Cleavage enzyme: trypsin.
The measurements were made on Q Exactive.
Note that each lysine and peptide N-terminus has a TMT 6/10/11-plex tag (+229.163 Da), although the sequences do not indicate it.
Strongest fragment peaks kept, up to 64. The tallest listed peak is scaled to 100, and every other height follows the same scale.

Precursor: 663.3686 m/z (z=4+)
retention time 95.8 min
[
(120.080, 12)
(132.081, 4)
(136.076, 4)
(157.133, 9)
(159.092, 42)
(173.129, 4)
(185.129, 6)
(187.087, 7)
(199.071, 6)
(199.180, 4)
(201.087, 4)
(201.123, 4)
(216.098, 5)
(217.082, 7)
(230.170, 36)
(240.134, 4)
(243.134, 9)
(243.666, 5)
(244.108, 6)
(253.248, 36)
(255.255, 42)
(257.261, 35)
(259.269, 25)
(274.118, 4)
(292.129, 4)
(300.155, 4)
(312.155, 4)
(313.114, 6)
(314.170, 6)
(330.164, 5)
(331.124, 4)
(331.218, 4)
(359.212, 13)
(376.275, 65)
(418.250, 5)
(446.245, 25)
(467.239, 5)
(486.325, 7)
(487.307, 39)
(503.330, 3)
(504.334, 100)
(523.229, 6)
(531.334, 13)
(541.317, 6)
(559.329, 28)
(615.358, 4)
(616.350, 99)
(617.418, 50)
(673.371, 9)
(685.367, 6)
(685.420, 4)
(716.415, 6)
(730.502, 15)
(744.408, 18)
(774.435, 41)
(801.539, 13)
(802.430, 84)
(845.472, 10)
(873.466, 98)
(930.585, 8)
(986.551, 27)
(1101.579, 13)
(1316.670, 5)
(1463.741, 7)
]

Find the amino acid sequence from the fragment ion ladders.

The precursor at m/z 663.3686, charge 4+, has a neutral mass of 2649.445 Da.

y fragments, read from the C-terminus, starting with one water and one proton (19.018):
y1 376.275: +357.257 = K(+229.16)
y2 504.334: +128.059 = Q
y3 617.418: +113.084 = L/I
y4 730.502: +113.084 = L/I
y5 801.539: +71.037 = A
y6 930.585: +129.046 = E
Whole peptide (MH+) minus the last y ion: 1719.87 = a gap, left open

From a start of one proton (1.007), the b ions read from the N-terminal end:
b1 359.212: +358.205 = E with the terminal +229.16
b2 446.245: +87.033 = S
b3 559.329: +113.084 = L/I
b4 616.350: +57.021 = G
b5 802.430: +186.080 = W
b6 873.466: +71.036 = A
b7 986.551: +113.085 = L/I
b8 1101.579: +115.028 = D
b10 1316.670: +215.091 = a gap that may be N + T, or Q + S (this step gives no order)
b11 1463.741: +147.071 = F

Given the precursor mass, the b ion at 1463.741 and the y ion at 930.585 break bonds that are 257.13 apart: a gap that may be A + W, or R + T (this step gives no order)

Putting the steps together: ESLGWALD[gap 215.091]F[gap 257.13]EALLQK. This is not a full sequence. Read L as L or I.

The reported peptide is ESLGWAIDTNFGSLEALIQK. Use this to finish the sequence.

Gap 215.091 -> TN (215.091)
Gap 257.13 -> GSL (257.138)
The peptide's calculated mass is 2649.442 Da.

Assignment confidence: 99%
Ions assigned: y2 at 504.334 | b4 at 616.350 | b6 at 873.466 | b5 at 802.430 | y1 at 376.275 | y3 at 617.418 | imm. W at 159.092 | a5 at 774.435 | y2-NH3 at 487.307 | tag ion at 230.170 | b3 at 559.329 | b7 at 986.551 | b2 at 446.245 | y4 at 730.502 | b1 at 359.212 | y5 at 801.539 | b8 at 1101.579 | a3 at 531.334 | imm. F at 120.080 | a6 at 845.472 | int. LE at 243.134 | int. AI-CO at 157.133 | y6 at 930.585 | y2-H2O at 486.325 | b11 at 1463.741 | int. DT at 217.082 | int. DTN-H2O at 313.114 | int. AI at 185.129 | int. GW at 244.108 | int. DT-H2O at 199.071 | b3-H2O at 541.317 | int. LEA at 314.170 | int. TN at 216.098 | a2 at 418.250 | b10 at 1316.670 | int. IDT at 330.164 | int. SL at 201.123 | int. EA at 201.087 | int. FGS-H2O at 274.118 | int. SL-CO at 173.129 | a1 at 331.218 | int. AID at 300.155 | int. FGS at 292.129 | int. DTN at 331.124 | int. IDT-H2O at 312.155